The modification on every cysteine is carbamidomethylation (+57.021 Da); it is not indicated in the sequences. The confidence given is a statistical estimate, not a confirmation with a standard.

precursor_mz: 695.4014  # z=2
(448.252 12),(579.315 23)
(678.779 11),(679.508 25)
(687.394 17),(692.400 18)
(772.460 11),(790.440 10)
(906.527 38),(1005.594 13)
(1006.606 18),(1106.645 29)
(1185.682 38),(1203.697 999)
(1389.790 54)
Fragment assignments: y10 (1203.697) | p (1389.790) | y10-H2O (1185.682) | y7 (906.527) | y9 (1106.645) | y5 (579.315) | y6 (692.400) | y8 (1005.594) | internal PTVK[hydroxyisobutyryl]LF (772.460)
Call: SVPTVK[hydroxyisobutyryl]LFIDGK - 90%
Modifications: hydroxyisobutyrylation on K6; Calculated mass: 1388.7915 Da; Precursor mass error: -2.4 ppm; Bonds covered: 6 of 11; Cleavage: one end was not made by the enzyme; Order not shown by the fragments: S1-V2, F8-K12

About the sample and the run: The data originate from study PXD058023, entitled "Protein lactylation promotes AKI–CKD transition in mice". Sample species: Mus musculus. The digestion used trypsin. Mass spectrometer: timsTOF Pro. Peaks come from MaxQuant's processed lists, in which most multiply charged fragments are given as 1+.